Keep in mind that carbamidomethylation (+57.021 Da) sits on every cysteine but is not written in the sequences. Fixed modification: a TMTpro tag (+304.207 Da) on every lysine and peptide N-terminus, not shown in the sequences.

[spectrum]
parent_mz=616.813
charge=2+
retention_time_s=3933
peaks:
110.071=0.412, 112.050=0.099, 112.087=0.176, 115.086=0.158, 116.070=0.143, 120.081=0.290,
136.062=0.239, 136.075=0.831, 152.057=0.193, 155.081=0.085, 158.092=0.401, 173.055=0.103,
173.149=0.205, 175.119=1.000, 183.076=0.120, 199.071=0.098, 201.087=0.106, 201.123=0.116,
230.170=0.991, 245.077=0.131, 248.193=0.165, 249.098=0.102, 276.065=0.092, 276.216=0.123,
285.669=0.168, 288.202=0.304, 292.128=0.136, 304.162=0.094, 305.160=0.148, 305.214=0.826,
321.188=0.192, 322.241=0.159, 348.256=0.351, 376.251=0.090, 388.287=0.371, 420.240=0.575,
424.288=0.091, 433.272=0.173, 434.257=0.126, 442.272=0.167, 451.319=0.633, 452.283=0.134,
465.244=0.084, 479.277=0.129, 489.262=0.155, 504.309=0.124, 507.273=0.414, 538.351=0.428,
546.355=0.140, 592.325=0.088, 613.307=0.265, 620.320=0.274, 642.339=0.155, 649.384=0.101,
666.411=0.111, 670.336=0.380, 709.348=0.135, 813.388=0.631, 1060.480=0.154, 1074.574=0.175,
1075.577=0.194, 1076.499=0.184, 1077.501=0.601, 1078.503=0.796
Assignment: DAEYQFR [likely, 75%]
Neutral mass: 1231.611 Da
Ion assignments: 112.087 -> immonium R-NH3 | 120.081 -> immonium F | 136.075 -> immonium Y | 158.092 -> y1-NH3 | 175.119 -> y1 | 305.160 -> y2-NH3 | 305.214 -> whole tag | 420.240 -> b1 | 592.325 -> a3 | 613.307 -> y4 | 620.320 -> b3 | 813.388 -> y6

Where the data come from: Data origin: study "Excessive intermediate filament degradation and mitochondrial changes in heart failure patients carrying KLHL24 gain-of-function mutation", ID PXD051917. The sample analysed here came from Homo sapiens. The digestion used trypsin. The measurements used Orbitrap Exploris 480 as the mass spectrometer and HCD for fragmentation.